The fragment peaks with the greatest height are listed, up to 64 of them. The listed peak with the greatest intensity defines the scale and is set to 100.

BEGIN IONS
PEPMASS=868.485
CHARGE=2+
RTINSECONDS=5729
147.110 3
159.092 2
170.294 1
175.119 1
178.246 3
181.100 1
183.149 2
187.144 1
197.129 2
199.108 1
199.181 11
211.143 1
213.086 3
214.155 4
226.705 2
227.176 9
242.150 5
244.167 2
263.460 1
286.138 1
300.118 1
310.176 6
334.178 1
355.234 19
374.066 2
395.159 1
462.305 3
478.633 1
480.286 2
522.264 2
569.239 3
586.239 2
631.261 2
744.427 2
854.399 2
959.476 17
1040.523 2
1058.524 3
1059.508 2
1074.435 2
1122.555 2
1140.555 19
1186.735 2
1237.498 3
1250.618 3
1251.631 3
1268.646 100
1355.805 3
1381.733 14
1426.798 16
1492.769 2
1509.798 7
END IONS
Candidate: LLQIPITQVVSPDYK with a sodium ion in place of a proton (+21.982 Da); the site is not settled, about even
Measured neutral mass: 1734.955 Da
What each peak is: [(310.176, "y2"), (631.261, "y5"), (1058.524, "y9"), (1268.646, "y11"), (1381.733, "y12"), (1509.798, "y13"), (227.176, "b2"), (355.234, "b3"), (1426.798, "b13"), (1251.631, "y11-NH3"), (1492.769, "y13-NH3"), (199.181, "a2"), (183.149, "int IP-CO"), (211.143, "int IP"), (214.155, "int LQ-CO"), (242.150, "int LQ")]

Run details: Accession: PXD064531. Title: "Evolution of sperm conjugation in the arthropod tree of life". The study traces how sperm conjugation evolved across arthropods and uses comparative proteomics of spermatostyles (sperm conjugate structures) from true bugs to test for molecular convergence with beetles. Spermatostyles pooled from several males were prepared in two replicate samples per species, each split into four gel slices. Recorded for this sample: organism: Cuerna striata; material: spermatostyles (pooled from several males); extract: SDS-PAGE gel slice, in-gel tryptic digest; fraction: gel slice 3. Protein digestion was performed with trypsin. Acquisition was done on Orbitrap Fusion Lumos.